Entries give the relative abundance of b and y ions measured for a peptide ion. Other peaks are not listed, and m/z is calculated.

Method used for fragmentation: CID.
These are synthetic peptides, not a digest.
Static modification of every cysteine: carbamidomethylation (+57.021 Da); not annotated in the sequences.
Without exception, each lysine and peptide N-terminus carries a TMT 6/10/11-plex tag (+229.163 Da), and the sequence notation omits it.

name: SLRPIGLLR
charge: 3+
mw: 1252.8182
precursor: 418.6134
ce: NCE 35
masses: [175.119,288.203,293.697,317.202,334.726,342.224,398.766,401.287,427.276,430.286,458.309,483.819,540.361,571.393,586.387,668.445,853.546,966.630]
heights: [28.0,5.0,96.0,14.0,18.0,1.0,23.0,6.0,21.0,31.0,73.0,100.0,57.0,14.0,4.0,72.0,1.0,6.0]
annotation: ["y1","y2","b3 2+","b1","y6 2+","b4 2+","b5 2+","y3","b6 2+","b2","y4","b7 2+","b8 2+","y5","b3","y6","b6","b7"]

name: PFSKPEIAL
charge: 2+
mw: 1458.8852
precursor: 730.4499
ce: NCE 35
masses: [445.266,459.794,474.291,508.321,542.318,561.323,572.842,629.384,664.903,899.576,918.581,986.608,1133.677,1144.677]
heights: [8.0,36.0,7.0,3.0,6.0,6.0,90.0,51.0,100.0,6.0,14.0,9.0,3.0,1.0]
annotation: ["y4","b4 2+","b2","b5 2+","y5","b3","b6 2+","b7 2+","b8 2+","y6","b4","y7","y8","b6"]

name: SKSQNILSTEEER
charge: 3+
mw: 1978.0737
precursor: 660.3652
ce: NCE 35
masses: [304.162,317.202,337.734,381.250,432.209,433.204,445.279,488.751,502.300,545.772,558.843,562.247,615.385,674.460,709.424,750.326,761.492,838.467,863.411,889.551,902.988,976.495,1003.594,1090.537,1116.678,1229.762,1305.628]
heights: [57.5,2.5,3.8,5.0,10.0,16.2,13.7,8.8,82.5,26.2,100.0,2.5,51.3,1.2,8.8,28.8,2.5,66.3,33.7,8.8,62.5,6.2,2.5,6.2,2.5,2.5,1.2]
annotation: ["y2","b1","b2 2+","b3 2+","y7 2+","y3","b4 2+","y8 2+","b5 2+","y9 2+","b6 2+","y4","b7 2+","b2","b9 2+","y6","b3","b11 2+","y7","b4","b12 2+","y8","b5","y9","b6","b7","y11"]